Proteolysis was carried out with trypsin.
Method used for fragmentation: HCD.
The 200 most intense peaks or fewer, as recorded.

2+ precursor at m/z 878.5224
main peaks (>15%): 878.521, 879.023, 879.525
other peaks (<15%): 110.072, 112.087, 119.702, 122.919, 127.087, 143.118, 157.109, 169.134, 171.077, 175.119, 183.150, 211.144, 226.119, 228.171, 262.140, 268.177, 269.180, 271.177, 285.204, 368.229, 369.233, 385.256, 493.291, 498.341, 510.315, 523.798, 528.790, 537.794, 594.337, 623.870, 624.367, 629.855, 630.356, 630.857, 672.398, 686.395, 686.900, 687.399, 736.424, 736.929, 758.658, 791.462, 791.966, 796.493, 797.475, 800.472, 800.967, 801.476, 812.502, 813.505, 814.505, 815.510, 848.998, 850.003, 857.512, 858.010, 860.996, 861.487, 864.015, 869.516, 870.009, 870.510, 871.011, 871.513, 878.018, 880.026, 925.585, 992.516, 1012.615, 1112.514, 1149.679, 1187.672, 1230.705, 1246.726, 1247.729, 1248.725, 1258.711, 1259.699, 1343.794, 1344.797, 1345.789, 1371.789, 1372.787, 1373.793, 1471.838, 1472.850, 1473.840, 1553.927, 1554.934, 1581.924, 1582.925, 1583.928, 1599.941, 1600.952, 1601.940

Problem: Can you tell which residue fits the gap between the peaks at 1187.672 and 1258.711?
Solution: Gap of 71.039 observed, consistent with residue mass 71.037 for alanine (A).

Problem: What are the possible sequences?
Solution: RKPQPHSGSVLALPLR (prob. 99%)

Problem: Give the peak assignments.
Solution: 110.072 imm H; 112.087 imm R-17; 157.109 y1-18; 175.119 y1; 183.150 int LP-28; 211.144 int LP; 226.119 int PQ; 268.177 b2-17; 269.180 b2-17 iso1; 271.177 y2-17; 285.204 b2; 368.229 y3-17; 369.233 y3-17 iso1; 385.256 y3; 493.291 b4-17; 498.341 y4; 510.315 b4; 528.790 b10-18^2; 537.794 b10^2; 594.337 b11^2; 623.870 y12^2; 624.367 y12^2 iso1; 629.855 b12^2; 630.356 b12^2 iso1; 630.857 b12^2 iso2; 686.395 b13^2; 686.900 b13^2 iso1; 687.399 b13^2 iso2; 736.424 y14^2; 736.929 y14^2 iso1; 791.462 b15^2; 791.966 y15-17^2; 800.472 y15^2; 800.967 y15^2 iso1; 801.476 y15^2 iso2; 869.516 precursor-18^2; 870.009 precursor-17^2; 870.510 precursor-17^2 iso1; 871.011 precursor-17^2 iso2; 871.513 precursor-17^2 iso3; 878.521 precursor^2; 879.023 precursor^2 iso1; 879.525 precursor^2 iso2; 880.026 precursor^2 iso3; 925.585 y9; 1012.615 y10; 1149.679 y11; 1187.672 b11; 1230.705 a12; 1246.726 y12; 1247.729 y12 iso1; 1248.725 y12 iso2; 1258.711 b12; 1343.794 a13; 1344.797 a13 iso1; 1345.789 a13 iso2; 1371.789 b13; 1372.787 b13 iso1; 1373.793 b13 iso2; 1471.838 y14; 1472.850 y14 iso1; 1473.840 y14 iso2; 1553.927 a15; 1554.934 a15 iso1; 1581.924 b15; 1582.925 b15 iso1; 1583.928 b15 iso2; 1599.941 y15; 1600.952 y15 iso1

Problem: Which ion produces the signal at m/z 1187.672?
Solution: m/z 1187.672 is identified as b11, representing the first 11 residues (RKPQPHSGSVL), charge 1+.

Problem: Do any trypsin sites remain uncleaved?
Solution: The count is 1, after R1.